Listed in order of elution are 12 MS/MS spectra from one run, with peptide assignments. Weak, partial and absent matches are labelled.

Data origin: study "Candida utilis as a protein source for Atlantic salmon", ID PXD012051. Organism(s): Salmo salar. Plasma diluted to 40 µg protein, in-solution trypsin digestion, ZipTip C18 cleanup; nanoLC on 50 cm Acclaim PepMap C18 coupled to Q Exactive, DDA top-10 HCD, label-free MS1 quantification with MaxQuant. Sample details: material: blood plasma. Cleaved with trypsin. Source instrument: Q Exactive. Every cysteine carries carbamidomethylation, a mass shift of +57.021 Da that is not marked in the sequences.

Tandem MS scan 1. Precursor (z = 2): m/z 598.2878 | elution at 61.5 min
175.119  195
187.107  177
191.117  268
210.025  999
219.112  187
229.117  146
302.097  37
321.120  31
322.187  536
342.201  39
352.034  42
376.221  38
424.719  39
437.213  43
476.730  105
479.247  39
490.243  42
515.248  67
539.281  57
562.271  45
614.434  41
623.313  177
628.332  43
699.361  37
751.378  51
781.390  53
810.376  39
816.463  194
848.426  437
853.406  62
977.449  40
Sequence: FAEPQSVDFR
Confidence in the match: 99%
Modifications: none; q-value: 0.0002; Protein: Heparin cofactor 2 (LOC106603687, A0A1S3RLE8)
Fragment matches: y1 = 175.119; SV internal = 187.107; a2 = 191.117; b2 = 219.112; y2 = 322.187; y7²⁺ = 424.719; y3 = 437.213; y5 = 623.313; y6 = 751.378; y7 = 848.426

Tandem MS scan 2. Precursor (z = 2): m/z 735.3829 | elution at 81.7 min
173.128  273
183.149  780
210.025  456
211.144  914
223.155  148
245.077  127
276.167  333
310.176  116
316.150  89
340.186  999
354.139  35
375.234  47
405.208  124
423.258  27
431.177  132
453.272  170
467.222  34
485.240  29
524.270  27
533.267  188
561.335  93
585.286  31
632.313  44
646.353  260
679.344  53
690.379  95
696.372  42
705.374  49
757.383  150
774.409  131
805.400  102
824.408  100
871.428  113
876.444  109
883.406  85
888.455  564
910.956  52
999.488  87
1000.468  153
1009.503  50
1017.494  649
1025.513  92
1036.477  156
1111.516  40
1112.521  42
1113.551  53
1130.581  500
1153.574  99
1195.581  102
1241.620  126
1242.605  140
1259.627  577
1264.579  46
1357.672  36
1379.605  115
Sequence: [Delta:H(2)C(2)]-IAELENQLQETR
Confidence in the match: 85%
Modifications: an acetaldehyde adduct on the N-terminus; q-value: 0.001; Protein: Leucine-rich repeat-containing protein DDB_G0290503 isoform X1 (LOC106569441, A0ABM3CUI0)
Fragment matches: a2 = 183.149; b2 = 211.144; y2 = 276.167; b3 = 340.186; y3 = 405.208; b4 = 453.272; y4 = 533.267; y5 = 646.353; y6-NH3 = 757.383; y6 = 774.409; b7 = 824.408; y7-NH3 = 871.428; y7 = 888.455; y8-H2O = 999.488; y8-NH3 = 1000.468; y8 = 1017.494; y9-NH3 = 1113.551; y9 = 1130.581; y10-H2O = 1241.620; y10-NH3 = 1242.605; y10 = 1259.627

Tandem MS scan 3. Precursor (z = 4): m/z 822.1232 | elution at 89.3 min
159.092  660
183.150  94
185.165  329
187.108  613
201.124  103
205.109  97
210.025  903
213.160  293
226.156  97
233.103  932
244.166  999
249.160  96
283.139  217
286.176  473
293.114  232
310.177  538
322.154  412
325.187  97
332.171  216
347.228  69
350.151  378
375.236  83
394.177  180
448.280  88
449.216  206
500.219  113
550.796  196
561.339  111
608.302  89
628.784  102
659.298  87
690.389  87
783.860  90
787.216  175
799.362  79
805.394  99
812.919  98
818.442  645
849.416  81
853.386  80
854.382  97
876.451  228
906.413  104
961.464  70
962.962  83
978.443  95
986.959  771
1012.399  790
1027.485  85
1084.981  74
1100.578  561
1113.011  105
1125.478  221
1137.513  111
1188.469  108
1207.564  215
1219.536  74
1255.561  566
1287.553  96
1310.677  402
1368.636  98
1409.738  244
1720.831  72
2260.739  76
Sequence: VYWYLM[Oxidation]GMGNEIDIHTAHFHGHSFDYK via the M+1 peak
Confidence in the match: 55%
Could also be: VYWYLMGM[Oxidation]GNEIDIHTAHFHGHSFDYK via the M+1 peak, 35%
Protein: ferroxidase (cp, A0A1S3KL83)
Fragment matches (first sequence): Imm-W = 159.092; y2 = 310.177; b3 = 449.216; y10-H2O²⁺ = 628.784; y5 = 659.298; y13-NH3²⁺ = 783.860; y7 = 853.386; b6-H2O = 854.382; y15²⁺ = 906.413; y16²⁺ = 962.962; y17²⁺ = 1027.485; y19²⁺ = 1113.011; y9 = 1137.513; b20-H2O²⁺ = 1207.564

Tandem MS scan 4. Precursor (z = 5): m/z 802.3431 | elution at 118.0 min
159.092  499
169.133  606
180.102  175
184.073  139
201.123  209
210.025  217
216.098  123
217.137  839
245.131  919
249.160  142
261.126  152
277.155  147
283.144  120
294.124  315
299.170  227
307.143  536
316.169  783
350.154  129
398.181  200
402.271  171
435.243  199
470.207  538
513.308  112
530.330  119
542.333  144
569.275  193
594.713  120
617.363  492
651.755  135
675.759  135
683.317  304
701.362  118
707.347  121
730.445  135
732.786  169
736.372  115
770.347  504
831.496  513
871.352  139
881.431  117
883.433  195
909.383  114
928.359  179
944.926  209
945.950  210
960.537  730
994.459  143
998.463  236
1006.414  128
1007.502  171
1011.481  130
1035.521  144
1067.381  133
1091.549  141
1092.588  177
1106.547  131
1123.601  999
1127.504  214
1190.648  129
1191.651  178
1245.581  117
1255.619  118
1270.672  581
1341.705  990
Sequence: NPWSCDCHMLYLYDYVAEHGHMVEDLSNVYCK via the M+2 peak
Confidence in the match: 90%
Modifications: only the fixed ones; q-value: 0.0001; Protein: Carboxypeptidase N subunit 2 (zgc:153913, A0A1S3QZ02)
Fragment matches: Imm-W = 159.092; y2 = 307.143; b3 = 398.181; y3 = 470.207; y4 = 569.275; b9²⁺ = 594.713; y5 = 683.317; b11²⁺ = 732.786; y6 = 770.347; y7 = 883.433; b14²⁺ = 928.359; y16²⁺ = 944.926; y17²⁺ = 994.459; y8 = 998.463; y9 = 1127.504

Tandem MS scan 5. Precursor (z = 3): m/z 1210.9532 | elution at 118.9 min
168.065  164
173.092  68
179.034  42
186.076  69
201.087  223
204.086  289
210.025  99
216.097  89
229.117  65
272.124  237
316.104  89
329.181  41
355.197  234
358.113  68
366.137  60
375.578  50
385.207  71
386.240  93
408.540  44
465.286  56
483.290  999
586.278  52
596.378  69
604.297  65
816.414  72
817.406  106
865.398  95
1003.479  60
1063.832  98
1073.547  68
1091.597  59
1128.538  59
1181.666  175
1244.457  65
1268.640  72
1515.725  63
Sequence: SQLGQDVNDRITESADVASQYAVSLQEQLPPAAK via the M+2 peak
Confidence in the match: 55%
Fragment matches: b2 = 216.097; b3 = 329.181; y4 = 386.240; y5 = 483.290; y6 = 596.378; b16²⁺ = 865.398; y11 = 1181.666

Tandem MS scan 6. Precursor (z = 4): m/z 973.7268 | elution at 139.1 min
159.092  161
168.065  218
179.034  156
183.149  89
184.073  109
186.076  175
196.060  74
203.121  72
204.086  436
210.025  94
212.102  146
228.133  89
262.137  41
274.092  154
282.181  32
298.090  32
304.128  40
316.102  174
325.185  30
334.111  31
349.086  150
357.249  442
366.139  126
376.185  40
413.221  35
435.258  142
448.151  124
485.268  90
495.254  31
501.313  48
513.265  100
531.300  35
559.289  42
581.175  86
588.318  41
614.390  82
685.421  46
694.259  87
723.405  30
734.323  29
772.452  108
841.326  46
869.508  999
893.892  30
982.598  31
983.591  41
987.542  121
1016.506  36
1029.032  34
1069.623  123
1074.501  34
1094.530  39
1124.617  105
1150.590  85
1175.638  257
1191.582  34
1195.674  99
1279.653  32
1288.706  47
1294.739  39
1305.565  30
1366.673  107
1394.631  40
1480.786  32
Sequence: VMQSLMSSTDNELYAHYIFLDESFSLPSASGLPLK via the M+1 peak
Confidence in the match: 55%
Could also be: VMQSLMSSTDN[Deamidated]ELYAHYIFLDESFSLPSASGLPLK, 5%
Fragment matches (first sequence): a2 = 203.121; y3 = 357.249; FLD internal = 376.185; y9²⁺ = 435.258; PSASGL internal = 513.265; b5 = 559.289; y6 = 614.390; y7 = 685.421; y8 = 772.452; y9 = 869.508; y10 = 982.598; y11 = 1069.623

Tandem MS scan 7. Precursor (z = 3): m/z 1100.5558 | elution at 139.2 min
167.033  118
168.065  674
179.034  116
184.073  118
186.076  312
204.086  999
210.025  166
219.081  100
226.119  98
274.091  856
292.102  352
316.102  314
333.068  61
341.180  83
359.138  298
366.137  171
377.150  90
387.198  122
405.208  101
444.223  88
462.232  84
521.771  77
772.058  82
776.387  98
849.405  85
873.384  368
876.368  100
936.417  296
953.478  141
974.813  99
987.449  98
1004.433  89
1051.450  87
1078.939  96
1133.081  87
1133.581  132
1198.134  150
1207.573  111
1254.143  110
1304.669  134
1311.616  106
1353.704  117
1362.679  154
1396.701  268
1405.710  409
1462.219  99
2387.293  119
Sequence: MSGTISN[Deamidated]TLEFLVRPFEIVLDCKNEGNSK
Confidence in the match: 45%
Could also be: MSGTISNTLEFLVRPFEIVLDCKNEGNSK via the M+1 peak, 40%
Protein: Apolipoprotein B-100 (apoba, A0A1S3SQ44)
Fragment matches (first sequence): b2 = 219.081; b4-H2O = 359.138; b4 = 377.150; y4-H2O = 387.198; y4 = 405.208; y7 = 776.387; y8 = 936.417; y16²⁺ = 953.478; y9 = 1051.450; y19²⁺ = 1133.081; y19²⁺ iso1 = 1133.581; y21²⁺ = 1254.143; y22²⁺ = 1304.669; y24-H2O²⁺ = 1396.701; y24²⁺ = 1405.710; y25²⁺ = 1462.219

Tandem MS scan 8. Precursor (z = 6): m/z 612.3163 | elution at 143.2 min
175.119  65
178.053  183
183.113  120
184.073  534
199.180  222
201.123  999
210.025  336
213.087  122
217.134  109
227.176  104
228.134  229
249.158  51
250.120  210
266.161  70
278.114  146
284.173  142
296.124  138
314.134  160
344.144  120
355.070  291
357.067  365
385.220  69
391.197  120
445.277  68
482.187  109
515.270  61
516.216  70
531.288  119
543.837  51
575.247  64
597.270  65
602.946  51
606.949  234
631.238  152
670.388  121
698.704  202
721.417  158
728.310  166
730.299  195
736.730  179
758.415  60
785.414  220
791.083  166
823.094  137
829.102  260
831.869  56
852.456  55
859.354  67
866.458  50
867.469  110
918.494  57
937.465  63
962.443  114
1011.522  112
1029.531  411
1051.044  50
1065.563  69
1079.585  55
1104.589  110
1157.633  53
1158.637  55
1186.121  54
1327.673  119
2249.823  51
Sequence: DLDPDTAMVLINYIFFR[Deamidated]GKWDKPFDATLTHK
Confidence in the match: 20%
Could also be: DLDPDTAMVLINYIFFRGKWDKPFDATLTHK via the M+1 peak, 15%
Fragment matches (first sequence): a2 = 201.123; y2-H2O = 266.161; y2 = 284.173; PDT-H2O internal = 296.124; PDT internal = 314.134; b3 = 344.144; y3 = 385.220; INY internal = 391.197; y9²⁺ = 515.270; PDTAM internal = 516.216; y6 = 670.388; b7 = 728.310; y18³⁺ = 736.730; y7 = 785.414; y19³⁺ = 791.083; y20³⁺ = 829.102; b8 = 859.354; y9-H2O = 1011.522; y9 = 1029.531; y18²⁺ = 1104.589; y10 = 1157.633; y10 iso1 = 1158.637; y19²⁺ = 1186.121

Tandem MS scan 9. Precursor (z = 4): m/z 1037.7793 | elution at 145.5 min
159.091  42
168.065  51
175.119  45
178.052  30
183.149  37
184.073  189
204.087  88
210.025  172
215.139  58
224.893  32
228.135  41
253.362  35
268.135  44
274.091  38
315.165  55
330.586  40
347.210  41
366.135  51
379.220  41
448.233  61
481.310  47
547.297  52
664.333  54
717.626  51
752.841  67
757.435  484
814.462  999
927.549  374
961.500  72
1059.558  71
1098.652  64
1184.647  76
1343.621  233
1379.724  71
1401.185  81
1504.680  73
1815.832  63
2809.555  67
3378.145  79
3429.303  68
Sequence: TAGPTDKQETCSVGAYYSTVNVIKDLYSGLIGPLVICR via the M+2 peak
Confidence in the match: 55%
Fragment matches: y1 = 175.119; VGA internal = 228.135; TVN internal = 315.165; y6²⁺ = 379.220; y3 = 448.233; y4 = 547.297; y6 = 757.435; y7 = 814.462; y8 = 927.549; b25²⁺ = 1343.621

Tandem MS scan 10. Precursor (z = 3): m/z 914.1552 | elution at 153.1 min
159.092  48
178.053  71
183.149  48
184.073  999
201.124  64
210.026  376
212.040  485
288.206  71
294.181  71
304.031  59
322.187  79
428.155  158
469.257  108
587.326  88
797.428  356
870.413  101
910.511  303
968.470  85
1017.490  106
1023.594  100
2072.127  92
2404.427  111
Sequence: VKEMVSDLDPLTQLM[Oxidation]LINTIFFR via the M+1 peak
Confidence in the match: 90%
Modifications: oxidation on M15; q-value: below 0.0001; Protein: Protein Z-dependent protease inhibitor isoform X1 (LOC106596263, A0A1S3QUH2)
Fragment matches: y2 = 322.187; y3 = 469.257; b5 = 587.326; y6 = 797.428; y7 = 910.511; b9 = 1017.490; y8 = 1023.594

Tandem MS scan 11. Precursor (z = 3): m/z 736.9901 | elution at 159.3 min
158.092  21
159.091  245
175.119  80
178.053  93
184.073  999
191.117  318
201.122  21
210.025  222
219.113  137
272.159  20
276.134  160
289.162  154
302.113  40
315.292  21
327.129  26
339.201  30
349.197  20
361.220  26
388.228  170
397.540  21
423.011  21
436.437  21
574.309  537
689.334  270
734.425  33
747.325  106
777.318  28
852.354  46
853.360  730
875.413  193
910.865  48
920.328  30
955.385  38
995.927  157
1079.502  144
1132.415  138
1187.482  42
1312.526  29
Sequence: AFGIDPDNMFGFWDWVGGR plus a sodium ion in place of a proton (+21.982 Da), site not determined
Confidence in the match: 90%
Protein: Glucose-6-phosphate isomerase (LOC106587569, A0A1S3PV75)
Fragment matches: y1-NH3 = 158.092; Imm-W = 159.091; y1 = 175.119; a2 = 191.117; b2 = 219.113; b3 = 276.134; y3 = 289.162; WD internal = 302.113; y4 = 388.228; y5 = 574.309; y6 = 689.334; b8 = 852.354; y14²⁺ = 853.360; y7 = 875.413; y15²⁺ = 910.865; y17²⁺ = 995.927; y9 = 1079.502; b11 = 1187.482

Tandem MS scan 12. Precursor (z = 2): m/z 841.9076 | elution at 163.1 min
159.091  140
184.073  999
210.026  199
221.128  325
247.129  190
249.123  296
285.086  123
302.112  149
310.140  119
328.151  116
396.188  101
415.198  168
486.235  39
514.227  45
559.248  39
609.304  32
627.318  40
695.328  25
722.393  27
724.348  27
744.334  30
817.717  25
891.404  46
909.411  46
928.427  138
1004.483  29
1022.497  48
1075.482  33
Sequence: TFFPETWIWDLVE
Confidence in the match: 90%
Modifications: none; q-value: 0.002
Fragment matches: Imm-W = 159.091; a2 = 221.128; y2 = 247.129; b2 = 249.123; PET-H2O internal = 310.140; PET internal = 328.151; b3 = 396.188; IWD internal = 415.198; PETW internal = 514.227; b7-H2O = 891.404; b7 = 909.411; b8-H2O = 1004.483; b8 = 1022.497